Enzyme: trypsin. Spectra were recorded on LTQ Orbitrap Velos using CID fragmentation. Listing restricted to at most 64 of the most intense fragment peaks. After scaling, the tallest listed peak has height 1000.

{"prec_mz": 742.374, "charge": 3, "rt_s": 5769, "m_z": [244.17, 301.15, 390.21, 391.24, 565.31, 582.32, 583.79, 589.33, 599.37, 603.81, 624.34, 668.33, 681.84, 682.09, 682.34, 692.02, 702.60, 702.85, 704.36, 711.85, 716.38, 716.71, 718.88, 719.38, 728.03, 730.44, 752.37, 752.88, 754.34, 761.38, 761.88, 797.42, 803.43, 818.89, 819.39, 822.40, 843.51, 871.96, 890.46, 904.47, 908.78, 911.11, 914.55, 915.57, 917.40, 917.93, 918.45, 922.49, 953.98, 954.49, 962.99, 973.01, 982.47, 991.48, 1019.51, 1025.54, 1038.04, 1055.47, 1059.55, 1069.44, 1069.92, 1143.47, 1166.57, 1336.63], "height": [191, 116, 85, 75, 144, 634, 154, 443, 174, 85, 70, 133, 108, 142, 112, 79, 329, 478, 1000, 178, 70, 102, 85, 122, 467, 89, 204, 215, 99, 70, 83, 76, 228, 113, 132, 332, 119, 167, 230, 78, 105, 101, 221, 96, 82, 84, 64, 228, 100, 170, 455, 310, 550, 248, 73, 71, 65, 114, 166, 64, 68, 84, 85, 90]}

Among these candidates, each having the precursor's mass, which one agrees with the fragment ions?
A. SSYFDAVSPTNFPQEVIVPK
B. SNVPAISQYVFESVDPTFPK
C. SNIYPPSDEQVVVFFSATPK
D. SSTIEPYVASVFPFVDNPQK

Option B: SNVPAISQYVFESVDPTFPK. The counts of b and y ions that match are 2 for A, 15 for B, 2 for C and 1 for D.

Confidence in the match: confident, 99%
Identified fragments:
ion	m/z
y2	244.17
b3	301.15
y3	391.24
b6	582.32
y10^2	583.79
y5	589.33
y6	704.36
b8	797.42
y7	803.43
y14^2	822.40
y8	890.46
y17-H2O^2	953.98
y17-H2O^2 13C	954.49
y17^2	962.99
y9	1019.51
b10	1059.55
y10	1166.57